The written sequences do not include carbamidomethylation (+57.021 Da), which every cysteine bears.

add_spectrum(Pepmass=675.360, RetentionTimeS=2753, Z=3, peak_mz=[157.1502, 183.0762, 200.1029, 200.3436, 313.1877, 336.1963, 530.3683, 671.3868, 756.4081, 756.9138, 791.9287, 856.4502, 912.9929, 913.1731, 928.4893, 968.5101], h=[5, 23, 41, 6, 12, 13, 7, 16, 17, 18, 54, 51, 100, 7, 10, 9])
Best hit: AQLEAWRLQGEAPQSALR, probable, 90%
Modifications: none
Molecular formula: C88H142N28O27
Theoretical neutral mass: 2023.0599 Da
Share of listed intensity explained: 94%
Bond coverage: 6 of 17
Source protein: TRIO and F-actin-binding protein (TRIOBP, Q9H2D6)
Protein positions: 2077-2094
Organism: Homo sapiens
Observed mass: 2023.058 Da
Peak annotations:
- y6, 671.39
- y6++, 336.20
- y9, 928.49
- y13++, 756.41
- y14++, 791.93
- y15++, 856.45
- y16++, 912.99
- b2, 200.10
- b3, 313.19
- y17-NH3++, 968.51
- b2-NH3, 183.08
- y13++ iso1, 756.91

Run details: The sample was prepared from Homo sapiens. The study asks whether N-terminal cysteine proteins are acetylated by NatA or oxidised by the oxygen-sensing enzyme ADO. Here, FLAG-tagged JunB was immunoprecipitated from ADO knockout HAP1 cells treated with control siRNA or siRNA against NAA10 or NAA20, with two biological replicates each. The JunB N-terminal acetylation status was then determined by LC-MS/MS. Sample details: strain: HAP1; material: cells; genotype: ADO knockout, transfected with JUNB-FLAG plasmid; health: chronic myelogenous leukemia derived cell line; treatment: non-targeting control siRNA; dose: 25 nM siRNA; medium: IMDM; extract: JUNB-FLAG immunoprecipitation (Flag-Trap), Arg-C digest. Instrument: Orbitrap Eclipse (fragmentation by HCD).